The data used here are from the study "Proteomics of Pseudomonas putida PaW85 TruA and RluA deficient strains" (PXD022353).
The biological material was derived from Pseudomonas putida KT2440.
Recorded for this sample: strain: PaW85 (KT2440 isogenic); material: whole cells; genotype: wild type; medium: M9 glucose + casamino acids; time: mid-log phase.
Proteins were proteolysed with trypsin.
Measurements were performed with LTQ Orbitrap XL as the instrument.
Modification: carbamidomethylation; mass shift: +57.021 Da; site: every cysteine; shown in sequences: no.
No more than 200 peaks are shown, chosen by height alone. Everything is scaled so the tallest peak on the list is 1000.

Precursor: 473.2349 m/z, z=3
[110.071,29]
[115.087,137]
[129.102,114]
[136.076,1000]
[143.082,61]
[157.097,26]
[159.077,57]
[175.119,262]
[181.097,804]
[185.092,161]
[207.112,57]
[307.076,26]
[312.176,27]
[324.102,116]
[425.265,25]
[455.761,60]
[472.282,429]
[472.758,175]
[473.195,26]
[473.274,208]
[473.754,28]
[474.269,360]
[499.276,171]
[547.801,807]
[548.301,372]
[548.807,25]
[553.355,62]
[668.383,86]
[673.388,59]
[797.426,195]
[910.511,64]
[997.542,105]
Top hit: YCPSIEDKIHR
Reliability: 99%
Alternative assignments: nothing close
Elemental formula: C61H96N18O19S; Bond coverage: 9 of 10; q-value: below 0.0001; From protein: tRNA uridine 5-carboxymethylaminomethyl modification enzyme MnmG (mnmG, Q88RW8); Organism: Pseudomonas putida
Annotated peaks:
  175.119 y1
  312.176 y2
  425.265 y3
  553.355 y4
  668.383 y5
  797.426 y6
  910.511 y7
  455.761 y7^2
  997.542 y8
  499.276 y8^2
  547.801 y9^2
  324.102 b2
  157.097 int(PS-28)
  185.092 int(PS)
  110.071 immonium H
  136.076 immonium Y
  548.301 y9^2 isotope
  548.807 y9^2 2nd isotope